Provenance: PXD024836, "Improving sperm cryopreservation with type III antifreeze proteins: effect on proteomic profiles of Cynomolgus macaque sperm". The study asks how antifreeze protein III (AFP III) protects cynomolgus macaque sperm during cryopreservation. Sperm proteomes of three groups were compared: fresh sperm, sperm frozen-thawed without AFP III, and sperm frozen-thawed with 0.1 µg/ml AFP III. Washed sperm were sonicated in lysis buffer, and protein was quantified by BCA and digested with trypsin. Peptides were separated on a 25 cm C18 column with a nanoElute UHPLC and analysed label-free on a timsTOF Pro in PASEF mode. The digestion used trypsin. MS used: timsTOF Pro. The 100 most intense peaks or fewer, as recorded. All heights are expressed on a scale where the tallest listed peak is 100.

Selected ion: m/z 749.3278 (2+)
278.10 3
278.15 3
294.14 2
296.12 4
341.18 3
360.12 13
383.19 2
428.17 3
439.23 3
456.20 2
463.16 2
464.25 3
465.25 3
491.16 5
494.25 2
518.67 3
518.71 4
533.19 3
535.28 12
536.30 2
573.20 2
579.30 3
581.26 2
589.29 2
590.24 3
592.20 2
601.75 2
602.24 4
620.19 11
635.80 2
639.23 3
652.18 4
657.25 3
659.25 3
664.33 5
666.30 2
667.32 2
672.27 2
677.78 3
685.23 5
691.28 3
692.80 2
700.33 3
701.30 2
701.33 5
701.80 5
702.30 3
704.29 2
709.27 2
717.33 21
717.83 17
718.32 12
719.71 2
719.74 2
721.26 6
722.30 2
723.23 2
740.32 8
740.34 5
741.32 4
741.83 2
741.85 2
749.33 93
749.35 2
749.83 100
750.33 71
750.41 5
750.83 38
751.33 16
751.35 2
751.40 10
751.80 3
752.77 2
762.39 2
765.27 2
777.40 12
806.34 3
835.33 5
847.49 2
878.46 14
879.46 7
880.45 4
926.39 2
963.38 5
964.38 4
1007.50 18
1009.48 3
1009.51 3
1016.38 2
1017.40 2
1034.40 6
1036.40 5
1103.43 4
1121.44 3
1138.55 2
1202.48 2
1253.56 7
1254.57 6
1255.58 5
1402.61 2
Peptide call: PM[Oxidation]DMETIEASVMK (prob. 99%)
Modifications: oxidation on M2 | Theoretical neutral mass: 1496.6561 Da | Cleavages seen: 10 of 12 | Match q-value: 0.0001
Labelled peaks: 278.15 (y(2)), 296.12 (b(3)-CH4SO), 360.12 (b(3)), 463.16 (a(4)), 464.25 (y(4)), 491.16 (b(4)), 535.28 (y(5)), 620.19 (b(5)), 657.25 (b(6)-CH4SO), 664.33 (y(6)), 717.33 (parent-CH4SO++), 717.83 (parent-CH4SO++ M+1), 721.26 (b(6)), 740.32 (parent-H2O++), 749.33 (parent++), 749.83 (parent++ M+1), 750.33 (parent++ M+2), 750.83 (parent++ M+3), 777.40 (y(7)), 878.46 (y(8)), 879.46 (y(8) M+1), 963.38 (b(8)), 964.38 (b(8) M+1), 1007.50 (y(9)), 1016.38 (b(9)-H2O), 1017.40 (b(9)-H2O M+1), 1034.40 (b(9)), 1103.43 (b(10)-H2O), 1121.44 (b(10)), 1138.55 (y(10)), 1202.48 (b(11)-H2O), 1253.56 (y(11))